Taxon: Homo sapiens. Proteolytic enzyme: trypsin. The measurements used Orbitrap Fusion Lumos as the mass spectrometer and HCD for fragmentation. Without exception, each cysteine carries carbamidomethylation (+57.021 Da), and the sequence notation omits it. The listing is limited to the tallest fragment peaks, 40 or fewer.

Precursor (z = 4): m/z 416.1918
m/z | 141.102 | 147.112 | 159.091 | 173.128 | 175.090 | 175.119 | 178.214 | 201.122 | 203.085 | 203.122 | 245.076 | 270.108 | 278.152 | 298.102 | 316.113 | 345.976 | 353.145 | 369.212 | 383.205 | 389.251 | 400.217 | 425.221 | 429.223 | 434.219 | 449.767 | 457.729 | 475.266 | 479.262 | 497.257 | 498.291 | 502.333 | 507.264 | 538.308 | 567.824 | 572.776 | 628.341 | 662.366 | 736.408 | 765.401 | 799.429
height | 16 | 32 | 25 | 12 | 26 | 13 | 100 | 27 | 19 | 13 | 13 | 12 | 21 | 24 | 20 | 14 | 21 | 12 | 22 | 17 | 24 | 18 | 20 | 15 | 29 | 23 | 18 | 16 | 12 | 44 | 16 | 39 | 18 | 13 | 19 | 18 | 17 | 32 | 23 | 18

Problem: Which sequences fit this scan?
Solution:
1. EDAMAMVDHCLK(+114.04)K, probability 90%
2. EDAMAMVDHCLKK(+114.04), probability 5%
The peaks do not settle the modification site.

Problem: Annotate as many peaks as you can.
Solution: 147.112 = y1, 245.076 = b2, 298.102 = b3-H2O, 316.113 = b3, 389.251 = y2, 400.217 = y5++, 457.729 = y6++, 502.333 = y3, 507.264 = y7++, 572.776 = y8++, 662.366 = y4, 799.429 = y5

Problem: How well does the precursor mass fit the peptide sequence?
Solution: Taking 416.1916 as the calculated m/z, the error equals +0.6 ppm.

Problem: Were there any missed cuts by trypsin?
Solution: None present.